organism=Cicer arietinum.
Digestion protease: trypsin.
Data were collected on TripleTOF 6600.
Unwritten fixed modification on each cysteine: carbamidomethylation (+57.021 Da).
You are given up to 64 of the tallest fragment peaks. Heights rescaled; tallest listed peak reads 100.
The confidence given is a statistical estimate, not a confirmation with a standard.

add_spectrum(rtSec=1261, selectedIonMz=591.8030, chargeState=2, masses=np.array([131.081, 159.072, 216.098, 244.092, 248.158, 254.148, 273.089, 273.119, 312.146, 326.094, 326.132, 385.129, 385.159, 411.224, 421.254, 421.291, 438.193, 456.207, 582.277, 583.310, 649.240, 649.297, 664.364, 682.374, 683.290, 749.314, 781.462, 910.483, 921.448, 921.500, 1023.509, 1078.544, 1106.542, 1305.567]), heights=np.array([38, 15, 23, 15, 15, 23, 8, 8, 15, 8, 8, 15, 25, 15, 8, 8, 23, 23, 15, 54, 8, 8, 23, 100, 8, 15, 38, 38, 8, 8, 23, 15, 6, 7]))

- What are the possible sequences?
  SANEVVATYTK - secure

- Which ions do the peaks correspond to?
  a2 at 131.081 | NE-CO internal at 216.098 | NE internal at 244.092 | y2 at 248.158 | b3 at 273.119 | b4-NH3 at 385.129 | y3 at 411.224 | b6-H2O at 582.277 | y5 at 583.310 | y6-H2O at 664.364 | y6 at 682.374 | y8 at 910.483 | y10-NH3 at 1078.544

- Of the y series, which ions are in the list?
  y2, y3, y5, y6 and y8.

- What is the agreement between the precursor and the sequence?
  Error in ppm: -1.2 (calculated m/z 591.8037).

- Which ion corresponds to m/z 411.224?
  That's y3 at m/z 411.224, in other words the last 3 residues (YTK), charge 1+.